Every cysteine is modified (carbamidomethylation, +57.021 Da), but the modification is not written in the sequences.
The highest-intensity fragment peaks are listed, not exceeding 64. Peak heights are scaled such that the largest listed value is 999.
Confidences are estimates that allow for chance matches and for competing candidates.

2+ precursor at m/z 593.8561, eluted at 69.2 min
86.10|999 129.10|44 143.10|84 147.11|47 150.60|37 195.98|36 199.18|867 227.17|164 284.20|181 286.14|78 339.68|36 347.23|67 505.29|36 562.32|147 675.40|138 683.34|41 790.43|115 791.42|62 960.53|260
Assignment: IIGIDLGGTSIK
How sure: firm, 99%
Competing matches: -
Modifications: none | Molecular formula: C53H95N13O17 | Calculated mass: 1185.6969 Da | Error: +0.6 ppm | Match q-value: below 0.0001 | Taxon: Streptococcus pneumoniae | Precursor neutral mass: 1185.698 Da
Marked peaks: 147.11 -> y1; 347.23 -> y3; 505.29 -> y5; 562.32 -> y6; 675.40 -> y7; 790.43 -> y8; 960.53 -> y10; 227.17 -> b2; 284.20 -> b3; 129.10 -> y1-H2O; 199.18 -> a2; 86.10 -> immonium L/I

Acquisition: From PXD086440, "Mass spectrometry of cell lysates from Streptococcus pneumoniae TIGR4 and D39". Organisms in this study: Streptococcus pneumoniae TIGR4 and Streptococcus pneumoniae D39. The peptides come from proteins digested with trypsin. These spectra were measured on Q Exactive HF.